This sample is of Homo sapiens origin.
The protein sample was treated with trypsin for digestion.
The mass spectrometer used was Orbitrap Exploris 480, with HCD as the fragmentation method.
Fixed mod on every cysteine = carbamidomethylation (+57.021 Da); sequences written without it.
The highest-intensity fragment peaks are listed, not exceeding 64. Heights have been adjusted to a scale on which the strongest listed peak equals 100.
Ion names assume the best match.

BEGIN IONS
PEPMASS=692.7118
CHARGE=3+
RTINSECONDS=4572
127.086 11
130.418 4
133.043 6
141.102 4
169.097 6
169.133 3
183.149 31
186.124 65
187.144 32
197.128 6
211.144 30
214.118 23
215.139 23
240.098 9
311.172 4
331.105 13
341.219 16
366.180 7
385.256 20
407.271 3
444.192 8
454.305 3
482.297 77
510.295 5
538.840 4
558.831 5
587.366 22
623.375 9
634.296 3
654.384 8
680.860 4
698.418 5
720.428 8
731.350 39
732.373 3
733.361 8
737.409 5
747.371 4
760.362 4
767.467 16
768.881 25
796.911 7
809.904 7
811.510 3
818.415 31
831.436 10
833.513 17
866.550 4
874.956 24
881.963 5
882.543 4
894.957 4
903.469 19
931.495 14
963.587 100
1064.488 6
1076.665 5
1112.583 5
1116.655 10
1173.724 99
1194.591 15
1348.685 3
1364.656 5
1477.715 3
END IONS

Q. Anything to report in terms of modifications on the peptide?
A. No, there is none to report.

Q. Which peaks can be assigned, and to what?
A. 187.144: a2 | 197.128: b2-H2O | 215.139: b2 | 385.256: y3 | 558.831: y10 2+ | 680.860: y12 2+ | 698.418: y6 | 737.409: y13 2+ | 811.510: y7 | 831.436: b8 | 874.956: y16 2+ | 882.543: y8 | 894.957: b17 2+ | 931.495: y17 2+ | 1116.655: y10 | 1194.591: b11

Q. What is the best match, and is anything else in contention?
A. TLISGMIDEPHAIVVDPLR - very strong

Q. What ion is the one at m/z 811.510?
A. The annotation at m/z 811.510 is y7, which stands for the last 7 residues (IVVDPLR), charge 1+.

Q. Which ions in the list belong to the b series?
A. b2, b8, b11 and b17.

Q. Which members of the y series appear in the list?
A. y3, y6, y7, y8, y10, y12, y13, y16 and y17.

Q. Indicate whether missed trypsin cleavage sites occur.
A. The peptide contains none.